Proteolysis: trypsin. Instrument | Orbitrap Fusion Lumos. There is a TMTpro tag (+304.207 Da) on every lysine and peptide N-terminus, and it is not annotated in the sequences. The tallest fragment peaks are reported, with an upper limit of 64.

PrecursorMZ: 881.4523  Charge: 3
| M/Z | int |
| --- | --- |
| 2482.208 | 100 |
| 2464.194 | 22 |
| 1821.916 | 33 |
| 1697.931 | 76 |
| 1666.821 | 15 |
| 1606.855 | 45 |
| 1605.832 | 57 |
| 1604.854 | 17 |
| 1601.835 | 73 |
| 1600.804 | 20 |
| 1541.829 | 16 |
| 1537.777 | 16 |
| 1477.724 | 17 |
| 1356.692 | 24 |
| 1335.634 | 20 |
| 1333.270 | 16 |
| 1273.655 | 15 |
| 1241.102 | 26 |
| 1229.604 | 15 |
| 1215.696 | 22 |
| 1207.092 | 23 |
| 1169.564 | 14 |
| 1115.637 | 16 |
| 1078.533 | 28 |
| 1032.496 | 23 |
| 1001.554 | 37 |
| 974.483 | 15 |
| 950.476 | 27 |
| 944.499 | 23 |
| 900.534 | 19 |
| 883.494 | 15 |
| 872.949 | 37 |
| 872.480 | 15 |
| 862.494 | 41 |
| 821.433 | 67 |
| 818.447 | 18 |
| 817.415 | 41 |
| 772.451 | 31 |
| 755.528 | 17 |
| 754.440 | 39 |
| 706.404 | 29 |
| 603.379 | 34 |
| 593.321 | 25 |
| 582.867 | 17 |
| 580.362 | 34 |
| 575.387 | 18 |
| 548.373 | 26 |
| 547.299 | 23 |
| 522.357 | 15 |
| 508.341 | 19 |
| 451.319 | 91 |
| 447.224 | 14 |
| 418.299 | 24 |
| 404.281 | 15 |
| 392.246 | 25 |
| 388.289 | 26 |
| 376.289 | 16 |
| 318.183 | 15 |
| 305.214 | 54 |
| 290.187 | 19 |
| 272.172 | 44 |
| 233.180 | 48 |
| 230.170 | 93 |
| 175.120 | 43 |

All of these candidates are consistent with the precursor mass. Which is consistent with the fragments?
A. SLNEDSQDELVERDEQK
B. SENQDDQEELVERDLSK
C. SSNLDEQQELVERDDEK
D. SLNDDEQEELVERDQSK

Select C (SSNLDEQQELVERDDEK). Matched b and y fragment ions: 5 for A, 2 for B, 11 for C and 3 for D.

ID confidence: firm
Fragment matches:
cleaved tag 305.214
b1+ 392.246
y1+ 451.319
y2+ 580.362
b3+ 593.321
b4+ 706.404
b5+ 821.433
b6+ 950.476
b14++ 974.483
b7+ 1078.533
b9+ 1335.634
y12+ 1821.916